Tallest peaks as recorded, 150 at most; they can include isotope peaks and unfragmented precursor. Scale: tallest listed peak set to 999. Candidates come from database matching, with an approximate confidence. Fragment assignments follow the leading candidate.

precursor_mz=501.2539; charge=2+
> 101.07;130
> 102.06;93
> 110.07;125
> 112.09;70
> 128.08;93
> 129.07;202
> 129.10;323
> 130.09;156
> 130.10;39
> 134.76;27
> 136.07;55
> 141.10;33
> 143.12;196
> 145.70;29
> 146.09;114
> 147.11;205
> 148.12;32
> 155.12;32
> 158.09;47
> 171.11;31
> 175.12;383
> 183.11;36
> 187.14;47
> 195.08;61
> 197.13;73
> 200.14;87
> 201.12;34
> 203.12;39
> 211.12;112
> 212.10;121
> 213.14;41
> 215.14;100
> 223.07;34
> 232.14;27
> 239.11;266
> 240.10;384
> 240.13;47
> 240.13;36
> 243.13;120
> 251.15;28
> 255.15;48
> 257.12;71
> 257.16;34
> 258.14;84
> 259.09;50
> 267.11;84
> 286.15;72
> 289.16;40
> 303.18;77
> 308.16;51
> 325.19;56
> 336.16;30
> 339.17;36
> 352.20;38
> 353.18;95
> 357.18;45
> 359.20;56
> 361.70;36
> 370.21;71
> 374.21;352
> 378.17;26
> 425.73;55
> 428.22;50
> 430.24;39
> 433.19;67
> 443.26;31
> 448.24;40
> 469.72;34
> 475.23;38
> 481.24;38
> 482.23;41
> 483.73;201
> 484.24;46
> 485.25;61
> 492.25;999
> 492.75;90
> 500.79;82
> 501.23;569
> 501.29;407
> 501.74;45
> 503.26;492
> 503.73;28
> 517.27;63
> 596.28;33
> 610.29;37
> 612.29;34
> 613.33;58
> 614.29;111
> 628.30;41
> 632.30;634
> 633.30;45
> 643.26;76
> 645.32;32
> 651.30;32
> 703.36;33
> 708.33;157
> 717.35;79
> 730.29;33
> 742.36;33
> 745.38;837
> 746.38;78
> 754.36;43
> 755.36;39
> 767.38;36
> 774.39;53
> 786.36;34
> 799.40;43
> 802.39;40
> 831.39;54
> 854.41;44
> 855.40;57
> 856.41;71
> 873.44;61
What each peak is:
- 175.12: y1 +R
- 303.18: y2 +Q
- 374.21: y3 +A
- 503.26: y4 +E
- 632.30: y5 +E
- 745.38: y6 +L
- 873.44: y7 +Q
- 257.12: b2 +QQ
- 370.21: b3 +L
- 158.09: y1-NH3
- 286.15: y2-NH3
- 357.18: y3-NH3
- 485.25: y4-H2O
- 614.29: y5-H2O
- 856.41: y7-NH3
- 428.22: y7-H2O^2
- 239.11: b2-H2O
- 240.10: b2-NH3
- 352.20: b3-H2O
- 353.18: b3-NH3
- 481.24: b4-H2O
- 482.23: b4-NH3
- 610.29: b5-H2O
- 101.07: a1
- 492.25: precursor-H2O^2
- 215.14: internal LE-CO
- 243.13: internal LE
- 259.09: internal EE
- 102.06: imm E
- 112.09: imm R-NH3
- 492.75: precursor-H2O^2 M+1
- 633.30: y5 M+1
- 746.38: y6 M+1
Proposed peptide: QQLEEAQR - 99%
Precursor mass error: -0.5 ppm
Share of listed intensity explained: 51%
Bonds covered: 7 of 7
Precursor neutral mass: 1000.493 Da

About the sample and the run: The sample analysed here came from Mus musculus. The sample: genotype: wild type; material: bladder; extract: integral membrane fraction (carbonate-extracted); time: adult. Peptides were generated by digestion with trypsin.